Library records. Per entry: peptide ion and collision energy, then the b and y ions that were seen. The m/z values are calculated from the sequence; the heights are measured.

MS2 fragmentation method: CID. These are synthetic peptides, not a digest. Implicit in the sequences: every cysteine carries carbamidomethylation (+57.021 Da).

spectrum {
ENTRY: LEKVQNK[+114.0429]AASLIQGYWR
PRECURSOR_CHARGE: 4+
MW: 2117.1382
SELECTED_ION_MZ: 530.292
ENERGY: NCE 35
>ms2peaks
- 175.12 <40> (y1+)
- 243.13 <50> (b2+)
- 262.63 <30> (y3++)
- 291.15 <40> (y4++)
- 299.68 <10> (b5++)
- 355.17 <340> (y5++)
- 356.70 <30> (b6++)
- 361.20 <120> (y2+)
- 371.23 <40> (b3+)
- 411.72 <140> (y6++)
- 432.91 <160> (b11+++)
- 468.26 <10> (y7++)
- 469.59 <40> (y11+++)
- 470.30 <360> (b4+)
- 477.77 <60> (b7++)
- 507.60 <250> (y12+++)
- 511.77 <80> (y8++)
- 513.29 <1000> (b8++)
- 524.26 <90> (y3+)
- 547.29 <30> (y9++)
- 548.81 <70> (b9++)
- 550.29 <10> (y13+++)
- 581.28 <900> (y4+)
- 582.81 <100> (y10++)
- 586.66 <40> (b15+++)
- 592.33 <40> (b10++)
- 598.36 <40> (b5+)
- 626.01 <140> (y15+++)
- 648.87 <940> (b11++)
- 669.03 <40> (y16+++)
- 703.88 <30> (y11++)
- 705.41 <530> (b12++)
- 709.34 <680> (y5+)
- 712.40 <40> (b6+)
- 760.90 <20> (y12++)
- 769.44 <90> (b13++)
- 797.95 <30> (b14++)
- 822.43 <30> (y6+)
}

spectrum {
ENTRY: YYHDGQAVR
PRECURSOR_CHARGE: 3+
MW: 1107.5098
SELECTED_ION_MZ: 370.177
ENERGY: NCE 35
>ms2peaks
- 137.60 <40> (y2++)
- 173.12 <60> (y3++)
- 175.12 <110> (y1+)
- 237.15 <20> (y4++)
- 265.66 <20> (y5++)
- 274.19 <430> (y2+)
- 290.11 <200> (b4++)
- 318.62 <60> (b5++)
- 323.17 <20> (y6++)
- 327.13 <300> (b2+)
- 345.22 <1000> (y3+)
- 382.65 <90> (b6++)
- 391.70 <240> (y7++)
- 418.17 <50> (b7++)
- 473.28 <620> (y4+)
- 530.30 <70> (y5+)
- 579.22 <50> (b4+)
- 636.24 <70> (b5+)
- 645.33 <30> (y6+)
- 764.30 <30> (b6+)
}

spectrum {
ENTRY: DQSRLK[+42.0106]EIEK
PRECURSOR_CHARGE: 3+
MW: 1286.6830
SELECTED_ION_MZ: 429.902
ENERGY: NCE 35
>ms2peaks
- 147.11 <10> (y1+)
- 244.09 <110> (b2+)
- 385.71 <60> (b6++)
- 389.24 <20> (y3+)
- 401.24 <20> (y6++)
- 479.29 <40> (y7++)
- 518.28 <50> (y4+)
- 522.81 <1000> (y8++)
- 571.30 <20> (b9++)
- 586.84 <10> (y9++)
- 688.39 <20> (y5+)
}

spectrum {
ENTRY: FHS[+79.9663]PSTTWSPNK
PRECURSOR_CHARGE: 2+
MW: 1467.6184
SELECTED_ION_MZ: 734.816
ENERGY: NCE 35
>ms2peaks
- 261.16 <20> (y2+)
- 285.13 <450> (b2+)
- 358.21 <270> (y3+)
- 445.24 <250> (y4+)
- 452.13 <230> (b3+)
- 509.25 <10> (y9++)
- 631.32 <160> (y5+)
- 636.22 <90> (b5+)
- 661.76 <320> (b11++)
- 833.42 <110> (y7+)
- 838.31 <20> (b7+)
- 920.45 <70> (y8+)
- 1017.50 <1000> (y9+)
- 1024.39 <90> (b8+)
- 1111.42 <90> (b9+)
- 1184.50 <350> (y10+)
- 1322.52 <20> (b11+)
}

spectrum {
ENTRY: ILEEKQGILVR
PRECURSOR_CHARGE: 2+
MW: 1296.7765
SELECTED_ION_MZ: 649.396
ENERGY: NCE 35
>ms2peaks
- 227.18 <141> (b2+)
- 274.19 <70> (y2+)
- 343.22 <14> (y6++)
- 356.22 <113> (b3+)
- 371.21 <28> (b6++)
- 387.27 <366> (y3+)
- 399.72 <28> (b7++)
- 407.27 <85> (y7++)
- 456.26 <14> (b8++)
- 471.79 <155> (y8++)
- 485.26 <197> (b4+)
- 500.36 <113> (y4+)
- 536.31 <366> (y9++)
- 557.38 <718> (y5+)
- 562.34 <85> (b10++)
- 592.85 <578> (y10++)
- 613.36 <239> (b5+)
- 685.44 <1000> (y6+)
- 741.41 <239> (b6+)
- 798.44 <56> (b7+)
- 813.53 <493> (y7+)
- 911.52 <155> (b8+)
- 942.57 <493> (y8+)
- 1024.60 <70> (b9+)
- 1071.62 <479> (y9+)
- 1123.67 <197> (b10+)
}

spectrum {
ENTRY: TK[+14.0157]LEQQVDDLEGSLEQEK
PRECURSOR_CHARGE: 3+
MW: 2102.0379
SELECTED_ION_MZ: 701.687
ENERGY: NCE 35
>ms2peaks
- 244.17 <40> (b2+)
- 276.16 <40> (y2+)
- 357.25 <20> (b3+)
- 367.19 <20> (y6++)
- 371.71 <20> (b6++)
- 395.70 <20> (y7++)
- 404.21 <130> (y3+)
- 421.24 <50> (b7++)
- 460.22 <40> (y8++)
- 478.76 <50> (b8++)
- 486.29 <40> (b4+)
- 516.76 <70> (y9++)
- 533.26 <380> (y4+)
- 536.27 <150> (b9++)
- 574.28 <20> (y10++)
- 592.81 <440> (b10++)
- 614.35 <40> (b5+)
- 631.79 <40> (y11++)
- 646.34 <190> (y5+)
- 657.33 <1000> (b11++)
- 681.33 <90> (y12++)
- 685.84 <200> (b12++)
- 729.36 <170> (b13++)
- 733.37 <180> (y6+)
- 742.41 <40> (b6+)
- 745.35 <20> (y13++)
- 785.90 <270> (b14++)
- 790.39 <820> (y7+)
- 809.38 <20> (y14++)
- 841.48 <110> (b7+)
- 850.42 <190> (b15++)
- 873.91 <20> (y15++)
- 914.45 <220> (b16++)
- 919.44 <360> (y8+)
- 930.45 <30> (y16++)
- 956.50 <50> (b8+)
- 978.97 <330> (b17++)
- 1032.52 <20> (y9+)
- 1071.53 <80> (b9+)
- 1147.55 <30> (y10+)
- 1184.62 <70> (b10+)
- 1262.57 <40> (y11+)
- 1313.66 <10> (b11+)
}

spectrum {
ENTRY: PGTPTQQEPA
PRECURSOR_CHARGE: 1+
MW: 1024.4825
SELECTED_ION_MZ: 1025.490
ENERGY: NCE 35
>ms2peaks
- 454.23 <40> (b5+)
- 572.27 <30> (y5+)
- 582.29 <120> (b6+)
- 710.35 <110> (b7+)
- 770.37 <390> (y7+)
- 839.39 <1000> (b8+)
- 871.42 <110> (y8+)
- 928.44 <10> (y9+)
- 936.44 <60> (b9+)
}

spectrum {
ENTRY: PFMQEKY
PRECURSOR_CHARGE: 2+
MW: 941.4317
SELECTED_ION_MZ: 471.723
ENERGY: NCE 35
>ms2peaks
- 182.08 <600> (y1+)
- 245.13 <460> (b2+)
- 310.18 <130> (y2+)
- 349.66 <20> (y5++)
- 376.17 <120> (b3+)
- 381.19 <270> (b6++)
- 423.20 <40> (y6++)
- 439.22 <110> (y3+)
- 504.23 <150> (b4+)
- 567.28 <140> (y4+)
- 633.27 <410> (b5+)
- 698.32 <1000> (y5+)
- 761.37 <690> (b6+)
- 845.39 <300> (y6+)
}

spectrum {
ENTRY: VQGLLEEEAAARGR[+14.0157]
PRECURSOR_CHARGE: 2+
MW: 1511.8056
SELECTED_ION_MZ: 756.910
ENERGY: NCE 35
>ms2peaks
- 228.13 <130> (b2+)
- 246.16 <140> (y2+)
- 285.16 <360> (b3+)
- 372.71 <170> (y7++)
- 398.24 <140> (b4+)
- 402.26 <50> (y3+)
- 437.23 <460> (y8++)
- 473.29 <140> (y4+)
- 501.75 <80> (y9++)
- 511.32 <80> (b5+)
- 544.33 <150> (y5+)
- 558.29 <170> (y10++)
- 614.84 <140> (y11++)
- 615.37 <860> (y6+)
- 634.34 <190> (b12++)
- 640.37 <130> (b6+)
- 643.35 <1000> (y12++)
- 662.85 <60> (b13++)
- 707.38 <250> (y13++)
- 744.41 <490> (y7+)
- 769.41 <50> (b7+)
- 873.45 <430> (y8+)
- 898.45 <120> (b8+)
- 969.49 <60> (b9+)
- 1002.50 <210> (y9+)
- 1040.53 <110> (b10+)
- 1111.56 <30> (b11+)
- 1115.58 <220> (y10+)
- 1267.66 <230> (b12+)
- 1285.69 <110> (y12+)
- 1324.69 <190> (b13+)
}

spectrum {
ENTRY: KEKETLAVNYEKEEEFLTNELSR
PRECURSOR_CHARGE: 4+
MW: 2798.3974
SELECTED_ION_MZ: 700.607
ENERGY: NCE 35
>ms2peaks
- 262.15 <80> (y2+)
- 309.66 <20> (y5++)
- 360.19 <90> (y6++)
- 365.21 <20> (b6++)
- 375.24 <190> (y3+)
- 400.73 <40> (b7++)
- 416.73 <70> (y7++)
- 450.26 <110> (b8++)
- 490.26 <30> (y8++)
- 498.92 <20> (y12+++)
- 504.28 <170> (y4+)
- 507.28 <80> (b9++)
- 515.28 <10> (b4+)
- 521.61 <20> (b13+++)
- 554.79 <20> (y9++)
- 564.62 <50> (b14+++)
- 588.82 <80> (b10++)
- 596.29 <30> (y14+++)
- 607.64 <210> (b15+++)
- 616.33 <20> (b5+)
- 618.32 <460> (y5+)
- 619.31 <150> (y10++)
- 634.30 <30> (y15+++)
- 653.34 <90> (b11++)
- 656.66 <660> (b16+++)
- 667.33 <20> (y16+++)
- 683.83 <70> (y11++)
- 691.00 <20> (y17+++)
- 694.35 <10> (b17+++)
- 717.39 <30> (b12++)
- 719.37 <790> (y6+)
- 728.04 <490> (b18+++)
- 729.41 <150> (b6+)
- 747.88 <20> (y12++)
- 766.05 <120> (b19+++)
- 781.91 <40> (b13++)
- 800.45 <90> (b7+)
- 805.40 <20> (y20+++)
- 809.06 <360> (b20+++)
- 812.40 <70> (y13++)
- 832.45 <170> (y7+)
- 846.43 <380> (b14++)
- 848.09 <280> (y21+++)
- 875.77 <190> (b22+++)
- 891.11 <70> (y22+++)
- 893.93 <70> (y14++)
- 899.52 <50> (b8+)
- 910.95 <570> (b15++)
- 950.95 <210> (y15++)
- 979.52 <50> (y8+)
- 984.48 <1000> (b16++)
- 1000.48 <50> (y16++)
- 1013.56 <20> (b9+)
- 1036.00 <40> (y17++)
- 1041.03 <390> (b17++)
- 1091.55 <100> (b18++)
- 1092.54 <40> (y18++)
- 1213.09 <30> (b20++)
}

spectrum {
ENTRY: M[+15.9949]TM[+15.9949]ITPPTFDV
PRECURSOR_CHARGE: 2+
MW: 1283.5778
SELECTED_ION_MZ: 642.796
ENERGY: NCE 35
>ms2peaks
- 233.11 <20> (y2+)
- 380.18 <20> (y3+)
- 396.13 <10> (b3+)
- 481.23 <20> (y4+)
- 509.21 <100> (b4+)
- 578.28 <20> (y5+)
- 610.26 <870> (b5+)
- 675.33 <1000> (y6+)
- 776.38 <100> (y7+)
- 905.41 <50> (b8+)
- 1052.48 <60> (b9+)
- 1167.51 <20> (b10+)
}

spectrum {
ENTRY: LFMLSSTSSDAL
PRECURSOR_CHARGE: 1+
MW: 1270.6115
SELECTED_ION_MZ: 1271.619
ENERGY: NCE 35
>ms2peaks
- 392.20 <20> (b3+)
- 505.28 <30> (b4+)
- 592.32 <60> (b5+)
- 593.28 <10> (y6+)
- 679.35 <60> (b6+)
- 680.31 <70> (y7+)
- 767.34 <140> (y8+)
- 780.40 <80> (b7+)
- 867.43 <80> (b8+)
- 880.43 <150> (y9+)
- 954.46 <50> (b9+)
- 1011.47 <180> (y10+)
- 1069.49 <640> (b10+)
- 1140.52 <1000> (b11+)
- 1158.53 <50> (y11+)
}

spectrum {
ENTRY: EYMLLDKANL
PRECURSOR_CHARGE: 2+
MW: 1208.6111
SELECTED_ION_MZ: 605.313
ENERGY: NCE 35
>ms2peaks
- 246.14 <110> (y2+)
- 293.11 <160> (b2+)
- 317.18 <30> (y3+)
- 393.74 <20> (y7++)
- 424.15 <180> (b3+)
- 445.28 <200> (y4+)
- 447.23 <30> (b7++)
- 459.26 <90> (y8++)
- 482.74 <40> (b8++)
- 537.24 <210> (b4+)
- 539.77 <520> (b9++)
- 540.79 <520> (y9++)
- 560.30 <930> (y5+)
- 650.32 <240> (b5+)
- 673.39 <1000> (y6+)
- 765.35 <150> (b6+)
- 786.47 <500> (y7+)
- 893.44 <60> (b7+)
- 917.51 <320> (y8+)
- 964.48 <240> (b8+)
- 1078.52 <130> (b9+)
- 1080.58 <100> (y9+)
}